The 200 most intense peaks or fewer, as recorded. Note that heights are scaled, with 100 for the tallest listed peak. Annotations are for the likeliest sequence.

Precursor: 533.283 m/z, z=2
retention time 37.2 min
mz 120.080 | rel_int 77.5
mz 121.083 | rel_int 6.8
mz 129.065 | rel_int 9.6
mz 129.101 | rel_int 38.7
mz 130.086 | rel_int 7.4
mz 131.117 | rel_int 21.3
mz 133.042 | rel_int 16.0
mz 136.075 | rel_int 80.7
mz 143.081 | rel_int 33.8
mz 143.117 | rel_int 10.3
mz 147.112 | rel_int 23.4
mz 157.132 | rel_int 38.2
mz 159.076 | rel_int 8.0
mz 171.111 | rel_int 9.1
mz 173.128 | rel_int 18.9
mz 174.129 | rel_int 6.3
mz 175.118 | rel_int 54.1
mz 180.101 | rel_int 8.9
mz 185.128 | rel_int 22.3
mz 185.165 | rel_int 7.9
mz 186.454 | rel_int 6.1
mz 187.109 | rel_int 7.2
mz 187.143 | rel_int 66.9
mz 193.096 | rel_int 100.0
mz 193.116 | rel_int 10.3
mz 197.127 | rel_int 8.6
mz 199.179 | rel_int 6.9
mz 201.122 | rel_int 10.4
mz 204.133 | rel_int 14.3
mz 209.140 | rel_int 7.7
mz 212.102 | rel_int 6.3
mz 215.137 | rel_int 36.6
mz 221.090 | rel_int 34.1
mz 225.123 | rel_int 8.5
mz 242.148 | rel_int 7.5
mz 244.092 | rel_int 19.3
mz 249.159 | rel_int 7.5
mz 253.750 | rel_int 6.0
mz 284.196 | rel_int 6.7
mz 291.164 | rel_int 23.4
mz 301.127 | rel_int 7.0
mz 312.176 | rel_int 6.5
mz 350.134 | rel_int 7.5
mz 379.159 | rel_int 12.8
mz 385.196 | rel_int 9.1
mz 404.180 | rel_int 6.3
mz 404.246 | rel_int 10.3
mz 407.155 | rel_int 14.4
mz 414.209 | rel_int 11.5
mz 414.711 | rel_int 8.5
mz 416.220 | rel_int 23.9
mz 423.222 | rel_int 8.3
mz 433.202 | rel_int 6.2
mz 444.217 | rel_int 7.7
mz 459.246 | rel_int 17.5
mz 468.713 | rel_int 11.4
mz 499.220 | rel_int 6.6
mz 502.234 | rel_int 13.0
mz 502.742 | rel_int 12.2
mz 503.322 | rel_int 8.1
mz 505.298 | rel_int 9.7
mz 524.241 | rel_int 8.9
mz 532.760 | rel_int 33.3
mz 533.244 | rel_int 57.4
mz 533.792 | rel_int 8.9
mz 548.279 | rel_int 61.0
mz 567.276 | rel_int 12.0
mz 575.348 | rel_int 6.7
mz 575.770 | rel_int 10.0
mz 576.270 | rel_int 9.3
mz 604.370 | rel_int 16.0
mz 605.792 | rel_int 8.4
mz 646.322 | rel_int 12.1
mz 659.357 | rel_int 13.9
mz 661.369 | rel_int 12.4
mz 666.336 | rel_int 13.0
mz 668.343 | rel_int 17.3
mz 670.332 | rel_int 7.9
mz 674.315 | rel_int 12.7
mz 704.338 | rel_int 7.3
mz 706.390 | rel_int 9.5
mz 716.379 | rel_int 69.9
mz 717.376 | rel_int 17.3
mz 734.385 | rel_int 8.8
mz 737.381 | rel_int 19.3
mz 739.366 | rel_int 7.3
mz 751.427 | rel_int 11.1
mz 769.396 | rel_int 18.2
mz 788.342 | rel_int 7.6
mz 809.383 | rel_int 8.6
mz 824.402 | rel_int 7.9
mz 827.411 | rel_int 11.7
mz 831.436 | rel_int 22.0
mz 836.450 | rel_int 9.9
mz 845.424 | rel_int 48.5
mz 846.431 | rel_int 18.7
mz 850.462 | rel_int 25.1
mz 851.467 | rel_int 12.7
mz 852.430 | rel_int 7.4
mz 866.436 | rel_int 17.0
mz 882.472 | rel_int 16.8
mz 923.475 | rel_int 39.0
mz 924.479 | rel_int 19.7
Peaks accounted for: 147.112: y1 +K | 204.133: y2 +G | 291.164: y3 +S | 404.246: y4 +I | 604.370: y6 +SL | 751.427: y7 +F | 923.475: y9 +GD | 143.081: b2 +AA | 129.101: y1-H2O | 130.086: y1-NH3 | 187.109: y2-NH3 | 120.080: immonium F | 121.083: immonium F isotope | 924.479: y9 isotope
Likeliest peptide: AAGDFSLISGK - 99%
PTMs: none
Molecular formula: C47H76N12O16
Matched intensity: 18%
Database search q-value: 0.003
From protein: 2-(3-amino-3-carboxypropyl)histidine synthase subunit 2 (dph-2, Q09454)
Taxon: Caenorhabditis elegans
Residues whose order the peaks leave open: G3-D4, S6-L7

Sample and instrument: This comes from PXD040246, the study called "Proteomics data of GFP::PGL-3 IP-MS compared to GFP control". Material from Caenorhabditis elegans was analysed. Experimental condition: material: embryos; treatment: heat stress (26 °C); extract: GFP-Trap immunoprecipitation. The proteins were cleaved with trypsin. Measured on Orbitrap Exploris 480 (HCD).